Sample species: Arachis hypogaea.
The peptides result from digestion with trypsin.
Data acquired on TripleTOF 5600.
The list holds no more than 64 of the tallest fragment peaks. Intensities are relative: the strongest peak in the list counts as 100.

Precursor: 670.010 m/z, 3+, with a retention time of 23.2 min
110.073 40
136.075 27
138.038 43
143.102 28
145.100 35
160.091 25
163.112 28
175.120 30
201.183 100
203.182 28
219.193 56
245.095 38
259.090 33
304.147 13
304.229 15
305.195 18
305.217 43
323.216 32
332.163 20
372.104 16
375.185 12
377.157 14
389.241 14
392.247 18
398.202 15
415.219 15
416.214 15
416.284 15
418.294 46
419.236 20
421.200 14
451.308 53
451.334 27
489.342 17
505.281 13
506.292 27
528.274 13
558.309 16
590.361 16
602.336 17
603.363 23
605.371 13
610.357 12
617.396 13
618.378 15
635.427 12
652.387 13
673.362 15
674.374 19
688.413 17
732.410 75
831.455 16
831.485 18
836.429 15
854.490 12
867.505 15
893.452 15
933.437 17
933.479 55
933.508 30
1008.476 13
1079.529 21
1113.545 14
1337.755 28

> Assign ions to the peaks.
175.120	y1
602.336	y5
673.362	y6
836.429	y7
933.479	y8
418.294	b1
489.342	b2
617.396	b4
732.410	b5
831.485	b6
332.163	internal PYA
136.075	Y immonium

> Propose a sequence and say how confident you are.
1. (+304.21)-IAGADVPM(+15.99)PYAANLER - confident